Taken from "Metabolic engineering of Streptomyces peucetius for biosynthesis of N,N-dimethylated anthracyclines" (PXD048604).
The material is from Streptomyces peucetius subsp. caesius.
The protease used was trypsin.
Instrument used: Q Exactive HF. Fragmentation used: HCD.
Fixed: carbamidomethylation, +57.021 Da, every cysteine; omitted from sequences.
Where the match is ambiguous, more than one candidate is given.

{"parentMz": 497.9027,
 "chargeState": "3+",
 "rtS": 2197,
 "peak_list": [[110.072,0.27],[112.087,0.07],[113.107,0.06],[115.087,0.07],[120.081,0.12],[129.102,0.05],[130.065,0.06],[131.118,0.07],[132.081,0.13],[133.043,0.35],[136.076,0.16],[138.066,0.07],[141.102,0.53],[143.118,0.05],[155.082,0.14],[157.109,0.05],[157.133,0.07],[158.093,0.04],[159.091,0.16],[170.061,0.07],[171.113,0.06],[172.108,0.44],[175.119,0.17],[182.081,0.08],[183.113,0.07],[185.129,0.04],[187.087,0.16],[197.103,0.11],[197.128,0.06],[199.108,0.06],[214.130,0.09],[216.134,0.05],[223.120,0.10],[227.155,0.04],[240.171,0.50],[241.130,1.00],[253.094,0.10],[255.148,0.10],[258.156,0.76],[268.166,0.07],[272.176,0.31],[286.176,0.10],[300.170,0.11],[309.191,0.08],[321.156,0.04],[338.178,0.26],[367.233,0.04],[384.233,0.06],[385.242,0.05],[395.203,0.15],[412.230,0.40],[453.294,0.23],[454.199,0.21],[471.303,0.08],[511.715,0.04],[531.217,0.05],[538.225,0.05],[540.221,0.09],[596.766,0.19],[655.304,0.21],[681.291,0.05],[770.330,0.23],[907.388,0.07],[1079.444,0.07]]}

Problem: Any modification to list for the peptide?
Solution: No, nothing to report.

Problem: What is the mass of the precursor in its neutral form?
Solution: By the relation M = (m/z − 1.00728) × 3, M is 1490.686 Da.

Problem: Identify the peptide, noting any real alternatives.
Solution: {"LWLGDHDSTEYR": 0.99}

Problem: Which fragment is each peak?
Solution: {"imm H": 110.072, "imm R-NH3": 112.087, "imm Y": 136.076, "y1-H2O+": 157.109, "y1-NH3+": 158.093, "imm W": 159.091, "y1+": 175.119, "a2+": 272.176, "b2+": 300.170, "y2-NH3+": 321.156, "y2+": 338.178, "y7++": 454.199, "y8++": 511.715, "y9-H2O++": 531.217, "y9++": 540.221, "y10++": 596.766, "y5+": 655.304, "y11-NH3++": 681.291, "y6+": 770.330, "y7+": 907.388, "y9+": 1079.444}